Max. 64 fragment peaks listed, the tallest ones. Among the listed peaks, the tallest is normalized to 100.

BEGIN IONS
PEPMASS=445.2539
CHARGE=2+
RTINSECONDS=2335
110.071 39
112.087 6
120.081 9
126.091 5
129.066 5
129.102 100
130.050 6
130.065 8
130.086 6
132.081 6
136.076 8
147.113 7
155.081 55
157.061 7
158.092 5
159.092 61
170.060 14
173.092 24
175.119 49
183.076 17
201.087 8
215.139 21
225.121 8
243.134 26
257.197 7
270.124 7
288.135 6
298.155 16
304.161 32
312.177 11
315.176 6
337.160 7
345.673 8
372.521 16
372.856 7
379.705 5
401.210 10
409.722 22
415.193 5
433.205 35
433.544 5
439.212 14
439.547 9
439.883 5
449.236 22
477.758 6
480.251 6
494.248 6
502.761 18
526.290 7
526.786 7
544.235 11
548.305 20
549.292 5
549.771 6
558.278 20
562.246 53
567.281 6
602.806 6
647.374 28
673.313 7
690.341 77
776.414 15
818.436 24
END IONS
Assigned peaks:
imm. H 110.071
imm. R-NH3 112.087
y1-NH3 158.092
y1 175.119
a2 215.139
b2-H2O 225.121
b2 243.134
y2 312.177
y6-H2O 2+ 379.705
y3 449.236
y4 548.305
y5 647.374
y6 776.414
Likeliest peptide: LEVVHHR
Estimated probability: 99%
Molecular formula: C39H64N14O10
Theoretical neutral mass: 888.4930 Da
Error: +0.3 ppm
Share of listed intensity explained: 24%
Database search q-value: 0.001
Protein's organism: Mus musculus
Measured neutral mass: 888.493 Da
Termini: one end was not made by the enzyme
Residues the ladder does not order: none

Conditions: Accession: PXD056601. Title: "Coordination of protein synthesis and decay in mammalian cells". The sample material stems from Mus musculus. The protease used was trypsin. MS instrument: Orbitrap Exploris 480 | fragmentation: HCD.